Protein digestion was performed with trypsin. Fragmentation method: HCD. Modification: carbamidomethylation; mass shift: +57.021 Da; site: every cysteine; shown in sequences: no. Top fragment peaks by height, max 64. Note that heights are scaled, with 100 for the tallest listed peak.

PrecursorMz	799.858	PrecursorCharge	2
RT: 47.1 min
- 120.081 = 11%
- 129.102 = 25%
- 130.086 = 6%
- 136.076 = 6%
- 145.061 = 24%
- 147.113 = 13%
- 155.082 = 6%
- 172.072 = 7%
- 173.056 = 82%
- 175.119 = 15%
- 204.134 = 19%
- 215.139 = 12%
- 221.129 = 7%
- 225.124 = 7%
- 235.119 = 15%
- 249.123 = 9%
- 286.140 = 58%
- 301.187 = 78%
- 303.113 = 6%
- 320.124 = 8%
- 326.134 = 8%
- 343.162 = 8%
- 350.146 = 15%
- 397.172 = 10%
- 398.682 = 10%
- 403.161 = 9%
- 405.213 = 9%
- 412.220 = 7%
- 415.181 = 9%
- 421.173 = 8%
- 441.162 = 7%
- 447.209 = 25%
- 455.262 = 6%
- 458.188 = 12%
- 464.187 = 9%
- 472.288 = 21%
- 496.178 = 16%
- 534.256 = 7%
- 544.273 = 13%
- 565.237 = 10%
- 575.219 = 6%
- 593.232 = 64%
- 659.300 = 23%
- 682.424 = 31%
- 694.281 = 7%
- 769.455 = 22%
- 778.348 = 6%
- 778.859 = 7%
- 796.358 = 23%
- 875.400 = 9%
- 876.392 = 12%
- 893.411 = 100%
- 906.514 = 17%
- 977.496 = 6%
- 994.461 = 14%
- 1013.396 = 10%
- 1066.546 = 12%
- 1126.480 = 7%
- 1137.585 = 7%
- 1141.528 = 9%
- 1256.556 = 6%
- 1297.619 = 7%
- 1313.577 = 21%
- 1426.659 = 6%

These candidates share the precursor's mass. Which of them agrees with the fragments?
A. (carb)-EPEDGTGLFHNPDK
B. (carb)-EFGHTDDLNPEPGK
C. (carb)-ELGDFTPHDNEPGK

Answer: C ((carb)-ELGDFTPHDNEPGK).

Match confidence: near certain
Interpreted peaks: 893.411: y8, 173.056: b1, 301.187: y3, 593.232: PHDNE internal, 286.140: b2, 447.209: y8++, 129.102: y1-H2O, 145.061: a1, 796.358: y7, 659.300: y6, 1313.577: y12, 204.134: y2, 496.178: HDNE internal, 235.119: PH internal, 350.146: PHD internal, 994.461: y9, 544.273: y5, 147.113: y1, 458.188: b4, 876.392: y8-NH3, 120.081: imm F, 398.682: y7++, 875.400: y8-H2O, 1141.528: y10, 464.187: PHDN internal, 249.123: FT internal, 343.162: b3, 421.173: GDFT internal, 320.124: GDF internal, 412.220: y4-H2O, 221.129: FT-CO internal, 130.086: y1-NH3, 1426.659: y13, 1256.556: y11, 155.082: PG internal, 778.348: y7-H2O